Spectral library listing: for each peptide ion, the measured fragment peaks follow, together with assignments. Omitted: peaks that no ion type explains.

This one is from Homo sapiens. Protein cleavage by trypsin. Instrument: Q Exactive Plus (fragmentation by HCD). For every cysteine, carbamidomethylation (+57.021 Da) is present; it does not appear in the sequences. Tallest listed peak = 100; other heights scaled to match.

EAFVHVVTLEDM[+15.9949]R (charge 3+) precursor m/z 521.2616
#1 102.055, int 32 a1
#2 110.072, int 53 imm(H)
#3 120.081, int 66 imm(F)
#4 173.092, int 30 a2
#5 175.119, int 19 y1
#6 183.076, int 17 b2-H2O
#7 187.144, int 23 int TL-CO
#8 201.087, int 9 b2
#9 201.124, int 5 int VT
#10 209.140, int 25 int VH-CO
#11 215.139, int 13 int TL
#12 237.135, int 42 int VH
#13 258.156, int 100 y2-CH4SO
#14 322.154, int 66 y2
#15 330.145, int 8 b3-H2O
#16 336.203, int 21 int VHV
#17 373.183, int 31 y3-CH4SO
#18 384.203, int 24 int FVH
#19 437.182, int 33 y3
#20 483.272, int 9 int FVHV
#21 502.226, int 65 y4-CH4SO
#22 548.213, int 10 y4-H2O
#23 558.279, int 6 y9^2
#24 566.271, int 71 b5-H2O
#25 615.310, int 36 y5-CH4SO
#26 665.341, int 71 b6-H2O
#27 679.307, int 21 y5
#28 683.357, int 7 b6
#29 716.358, int 51 y6-CH4SO
#30 764.410, int 31 b7-H2O
#31 780.355, int 22 y6
#32 815.427, int 20 y7-CH4SO
#33 865.452, int 10 b8-H2O
#34 879.425, int 14 y7
#35 914.493, int 11 y8-CH4SO
#36 978.494, int 8 y8
ID confidence: confident, 99%

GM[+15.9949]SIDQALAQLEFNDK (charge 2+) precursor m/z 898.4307
#1 101.071, int 15 imm(Q)
#2 120.081, int 28 imm(F)
#3 129.102, int 27 y1-H2O
#4 130.086, int 11 y1-NH3
#5 141.066, int 14 b2-CH4SO
#6 147.113, int 27 y1
#7 173.128, int 23 int SI-CO
#8 200.103, int 16 int QA
#9 201.123, int 15 int SI
#10 205.064, int 84 b2
#11 228.098, int 18 b3-CH4SO
#12 244.093, int 18 int DQ
#13 262.140, int 21 y2
#14 274.085, int 75 b3-H2O
#15 292.096, int 72 b3
#16 313.187, int 20 int QAL
#17 315.129, int 14 int DQA
#18 316.150, int 10 int SID
#19 376.183, int 44 y3
#20 387.169, int 29 b4-H2O
#21 428.214, int 15 int IDQA
#22 506.226, int 10 y4-NH3
#23 523.250, int 87 y4
#24 634.281, int 19 y5-H2O
#25 652.294, int 58 y5
#26 655.303, int 10 b7-CH4SO
#27 765.376, int 63 y6
#28 875.420, int 14 y7-H2O
#29 876.411, int 28 y7-NH3
#30 893.439, int 32 y7
#31 964.473, int 100 y8
#32 1077.557, int 74 y9
#33 1148.595, int 56 y10
#34 1259.624, int 21 y11-NH3
#35 1276.642, int 21 y11
#36 1391.687, int 48 y12
ID confidence: confident, 99%

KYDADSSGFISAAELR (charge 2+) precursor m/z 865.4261
#1 101.108, int 14 a1
#2 120.081, int 6 imm(F)
#3 136.076, int 23 imm(Y)
#4 175.119, int 37 y1
#5 187.072, int 6 int DA
#6 264.170, int 7 a2
#7 271.177, int 6 y2-NH3
#8 274.155, int 14 b2-H2O
#9 275.138, int 10 b2-NH3
#10 279.097, int 13 int YD
#11 288.203, int 62 y2
#12 292.166, int 22 b2
#13 350.133, int 6 int YDA
#14 379.198, int 5 a3
#15 389.182, int 13 b3-H2O
#16 390.167, int 10 b3-NH3
#17 407.192, int 29 b3
#18 417.245, int 10 y3
#19 450.235, int 11 a4
#20 465.160, int 7 int YDAD
#21 478.231, int 13 b4
#22 488.283, int 14 y4
#23 559.320, int 15 y5
#24 565.260, int 5 a5
#25 575.245, int 10 b5-H2O
#26 576.232, int 7 b5-NH3
#27 593.256, int 32 b5
#28 646.351, int 57 y6
#29 652.293, int 5 a6
#30 680.289, int 6 b6
#31 759.436, int 38 y7
#32 767.317, int 9 b7
#33 856.414, int 20 p-H2O^2
#34 906.505, int 20 y8
#35 963.526, int 59 y9
#36 971.410, int 13 b9
#37 1050.559, int 53 y10
#38 1084.493, int 11 b10
#39 1119.582, int 6 y11-H2O
#40 1120.568, int 5 y11-NH3
#41 1137.591, int 100 y11
#42 1252.620, int 55 y12
#43 1323.656, int 54 y13
#44 1421.647, int 5 y14-NH3
#45 1438.682, int 81 y14
#46 1442.649, int 6 b14
#47 1601.747, int 47 y15
ID confidence: confident, 99%